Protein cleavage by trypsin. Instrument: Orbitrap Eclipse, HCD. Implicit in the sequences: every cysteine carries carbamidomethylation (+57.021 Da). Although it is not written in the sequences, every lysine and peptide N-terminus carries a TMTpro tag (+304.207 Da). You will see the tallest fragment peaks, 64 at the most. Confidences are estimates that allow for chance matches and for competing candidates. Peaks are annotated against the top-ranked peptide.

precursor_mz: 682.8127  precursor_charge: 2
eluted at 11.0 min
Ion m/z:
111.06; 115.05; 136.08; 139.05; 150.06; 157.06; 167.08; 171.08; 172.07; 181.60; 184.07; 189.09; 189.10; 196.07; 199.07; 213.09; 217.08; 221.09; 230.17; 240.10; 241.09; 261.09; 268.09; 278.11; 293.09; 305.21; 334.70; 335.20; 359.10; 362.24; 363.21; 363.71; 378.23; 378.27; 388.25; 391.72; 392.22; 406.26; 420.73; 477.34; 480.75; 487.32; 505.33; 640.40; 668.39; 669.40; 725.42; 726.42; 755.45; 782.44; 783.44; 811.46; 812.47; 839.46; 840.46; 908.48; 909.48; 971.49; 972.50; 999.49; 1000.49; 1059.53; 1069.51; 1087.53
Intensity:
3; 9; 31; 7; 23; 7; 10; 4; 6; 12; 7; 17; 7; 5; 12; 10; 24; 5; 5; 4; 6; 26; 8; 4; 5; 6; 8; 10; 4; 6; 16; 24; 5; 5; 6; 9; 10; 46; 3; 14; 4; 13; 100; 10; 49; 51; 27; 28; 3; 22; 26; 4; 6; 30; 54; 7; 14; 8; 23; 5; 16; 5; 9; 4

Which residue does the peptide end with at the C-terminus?
Methionine (M).

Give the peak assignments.
mz,ion
150.06,y1+ +M
406.26,b1+ +T
505.33,b2+ +V
668.39,b3+ +Y
725.42,b4+ +G
782.44,b5+ +G
839.46,b6+ +G
999.49,b7+ +C
261.09,y2-H2O+
487.32,b2-H2O+
378.27,a1+
477.34,a2+
640.40,a3+
811.46,a6+
971.49,a7+
115.05,internal-GG
172.07,internal-GGG
189.09,internal-SE-CO
199.07,internal-SE-H2O
217.08,internal-SE
221.09,internal-YG
278.11,internal-YGG
136.08,immonium Y
305.21,intact tag

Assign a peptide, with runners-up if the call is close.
{"TVYGGGCSEM": 0.99}